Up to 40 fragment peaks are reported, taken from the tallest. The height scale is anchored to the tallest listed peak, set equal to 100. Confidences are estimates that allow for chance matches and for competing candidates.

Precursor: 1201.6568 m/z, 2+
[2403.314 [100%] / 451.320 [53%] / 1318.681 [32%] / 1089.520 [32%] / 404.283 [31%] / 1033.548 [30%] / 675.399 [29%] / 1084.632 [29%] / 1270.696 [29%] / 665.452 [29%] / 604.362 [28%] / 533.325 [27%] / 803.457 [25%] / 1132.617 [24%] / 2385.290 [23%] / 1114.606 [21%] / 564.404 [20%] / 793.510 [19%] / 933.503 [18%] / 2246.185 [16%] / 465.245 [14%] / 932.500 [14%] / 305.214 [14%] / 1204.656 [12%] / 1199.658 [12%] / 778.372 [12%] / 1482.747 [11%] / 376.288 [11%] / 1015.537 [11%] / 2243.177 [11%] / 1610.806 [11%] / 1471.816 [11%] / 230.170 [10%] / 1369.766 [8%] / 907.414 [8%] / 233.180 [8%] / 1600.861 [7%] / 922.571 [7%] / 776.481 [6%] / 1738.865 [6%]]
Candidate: [TMTpro]-VEAAQETVADYQQTIK[TMTpro]
How sure: firm, 99%
Not ruled out: none found
Monoisotopic mass: 2401.2986 Da; Bonds covered: 14 of 15
Peak annotations: 305.214 (cleaved tag), 376.288 (a1), 404.283 (b1), 451.320 (y1), 533.325 (b2), 564.404 (y2), 604.362 (b3), 665.452 (y3), 675.399 (b4), 776.481 (y4-NH3), 793.510 (y4), 803.457 (b5), 932.500 (b6), 1015.537 (b7-H2O), 1033.548 (b7), 1084.632 (y6), 1114.606 (b8-H2O), 1132.617 (b8), 1199.658 (y7), 1270.696 (y8), 1318.681 (b10), 1369.766 (y9)

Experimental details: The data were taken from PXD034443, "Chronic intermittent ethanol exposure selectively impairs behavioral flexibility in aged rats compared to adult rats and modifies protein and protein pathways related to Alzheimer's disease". Source organism: Rattus norvegicus. The sample: material: hippocampus; time: aged (70 weeks old at start); tmt mix: ethanol gavage and water gavage rats; fraction: 19. Proteolysis: trypsin. Instrument of acquisition: Q Exactive HF.